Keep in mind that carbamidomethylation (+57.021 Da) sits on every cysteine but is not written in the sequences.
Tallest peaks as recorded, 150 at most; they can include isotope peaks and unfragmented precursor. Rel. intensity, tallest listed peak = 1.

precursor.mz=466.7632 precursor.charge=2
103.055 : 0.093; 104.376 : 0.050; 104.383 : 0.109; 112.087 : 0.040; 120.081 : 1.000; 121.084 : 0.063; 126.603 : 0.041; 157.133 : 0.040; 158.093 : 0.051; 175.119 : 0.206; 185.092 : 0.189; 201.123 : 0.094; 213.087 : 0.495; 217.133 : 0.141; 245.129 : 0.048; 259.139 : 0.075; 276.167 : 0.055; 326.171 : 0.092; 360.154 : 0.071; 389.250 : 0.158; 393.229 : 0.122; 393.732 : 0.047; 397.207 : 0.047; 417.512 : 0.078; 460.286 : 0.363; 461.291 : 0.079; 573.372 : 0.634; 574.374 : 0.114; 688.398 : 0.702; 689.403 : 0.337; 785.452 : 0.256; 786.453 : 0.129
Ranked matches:
#1 FPDLALTR	high
Formula: C43H69N11O12 | Calculated mass: 931.5127 Da | Precursor mass error: -0.9 ppm | Matched intensity: 92% | Cleavages seen: 7 of 7 | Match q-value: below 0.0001 | Protein's organism: Bordetella bronchiseptica | Order not shown by the fragments: none
Marked peaks:
120.081  immonium F
688.398  y6
573.372  y5
213.087  internal PD
460.286  y4
689.403  y6 iso1
785.452  y7
175.119  y1
185.092  internal PD-CO
389.250  y3
217.133  a2
786.453  y7 iso1
393.229  y7++
574.374  y5 iso1
326.171  internal PDL
461.291  y4 iso1
259.139  y2-NH3
360.154  b3
121.084  immonium F iso1
276.167  y2
158.093  y1-NH3
245.129  b2
393.732  y7++ iso1
397.207  internal PDLA
112.087  immonium R-NH3

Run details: Species of origin: Bordetella bronchiseptica. The sample: material: cells; medium: Stainer-Scholte medium. Cleavage enzyme: trypsin. These spectra were measured on Q Exactive.